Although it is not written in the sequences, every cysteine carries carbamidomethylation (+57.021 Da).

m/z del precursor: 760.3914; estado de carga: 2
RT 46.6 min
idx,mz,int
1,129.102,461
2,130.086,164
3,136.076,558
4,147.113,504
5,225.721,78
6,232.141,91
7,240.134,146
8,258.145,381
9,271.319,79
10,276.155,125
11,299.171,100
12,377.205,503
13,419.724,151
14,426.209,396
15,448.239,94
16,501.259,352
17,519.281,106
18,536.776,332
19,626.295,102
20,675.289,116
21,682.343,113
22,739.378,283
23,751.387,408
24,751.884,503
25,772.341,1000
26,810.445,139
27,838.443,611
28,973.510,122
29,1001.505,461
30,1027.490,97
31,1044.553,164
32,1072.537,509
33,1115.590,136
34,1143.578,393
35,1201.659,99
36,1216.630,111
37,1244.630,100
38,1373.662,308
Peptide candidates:
- RPGDAEIVYAATEK (0.99)
Modifications: none
Elemental formula: C66H106N18O23
Theoretical neutral mass: 1518.7678 Da
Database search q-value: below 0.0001
Fragment matches: 129.102 (y1-H2O), 130.086 (y1-NH3), 136.076 (Y immonium), 147.113 (y1), 258.145 (y2-H2O), 276.155 (y2), 377.205 (y3), 419.724 (b8++), 426.209 (b4), 448.239 (y4), 501.259 (b9++), 519.281 (y5), 536.776 (b10++), 626.295 (b6), 682.343 (y6), 739.378 (b7), 751.387 (parent-H2O++), 751.884 (parent-NH3++), 810.445 (a8), 838.443 (b8), 973.510 (a9), 1001.505 (b9), 1044.553 (a10), 1072.537 (b10), 1115.590 (a11), 1143.578 (b11), 1216.630 (a12), 1244.630 (b12), 1373.662 (b13)

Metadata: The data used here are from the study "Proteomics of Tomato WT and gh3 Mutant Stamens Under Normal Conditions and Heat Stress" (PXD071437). In terms of species, the sample is from Solanum lycopersicum. Proteomes of tomato Micro-Tom wild type and gh3 mutant stamens are compared. Stamens from 10 mm buds were sampled under normal conditions and after 5 days of heat stress. The design tests genotype and heat effects. The sample: strain: Micro-Tom; material: stamens from 10 mm floral buds. Proteolysis was carried out with trypsin. What were the spectra measured on? Q Exactive.